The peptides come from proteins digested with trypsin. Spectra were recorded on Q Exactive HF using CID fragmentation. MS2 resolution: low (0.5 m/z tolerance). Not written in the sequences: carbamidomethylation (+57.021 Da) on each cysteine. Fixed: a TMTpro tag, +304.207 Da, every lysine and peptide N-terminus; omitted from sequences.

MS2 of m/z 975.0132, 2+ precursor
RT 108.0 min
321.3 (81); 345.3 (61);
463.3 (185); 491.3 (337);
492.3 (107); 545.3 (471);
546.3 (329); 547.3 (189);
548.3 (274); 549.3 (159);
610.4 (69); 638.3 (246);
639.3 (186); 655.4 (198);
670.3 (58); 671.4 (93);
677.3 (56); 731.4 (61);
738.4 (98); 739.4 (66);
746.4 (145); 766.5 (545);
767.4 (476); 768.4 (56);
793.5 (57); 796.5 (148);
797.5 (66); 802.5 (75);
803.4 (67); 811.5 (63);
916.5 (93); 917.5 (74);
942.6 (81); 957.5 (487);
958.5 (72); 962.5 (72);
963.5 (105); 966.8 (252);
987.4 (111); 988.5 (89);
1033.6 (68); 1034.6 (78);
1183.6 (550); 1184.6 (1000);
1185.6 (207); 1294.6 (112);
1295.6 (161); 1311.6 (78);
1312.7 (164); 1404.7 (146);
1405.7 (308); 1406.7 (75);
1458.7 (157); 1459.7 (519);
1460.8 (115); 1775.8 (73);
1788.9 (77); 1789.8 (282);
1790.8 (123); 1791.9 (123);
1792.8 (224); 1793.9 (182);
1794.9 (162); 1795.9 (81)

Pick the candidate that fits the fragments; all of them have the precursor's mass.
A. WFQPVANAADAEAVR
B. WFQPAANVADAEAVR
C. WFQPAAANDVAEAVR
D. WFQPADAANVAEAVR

Candidate A. b and y ions matched in the spectrum: 15 for A, 10 for B, 9 for C and 9 for D.

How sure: very strong
Fragment annotation:
m/z 345.3: y3
m/z 463.3: a1
m/z 491.3: b1
m/z 492.3: b1 13C
m/z 545.3: y5
m/z 610.4: a2
m/z 638.3: b2
m/z 731.4: y7
m/z 738.4: a3
m/z 766.5: b3
m/z 802.5: y8
m/z 916.5: y9
m/z 962.5: b5
m/z 966.8: precursor-NH3^2
m/z 987.4: y10
m/z 988.5: y10 13C
m/z 1033.6: b6
m/z 1183.6: y12
m/z 1294.6: y13-NH3
m/z 1311.6: y13
m/z 1404.7: b10
m/z 1458.7: y14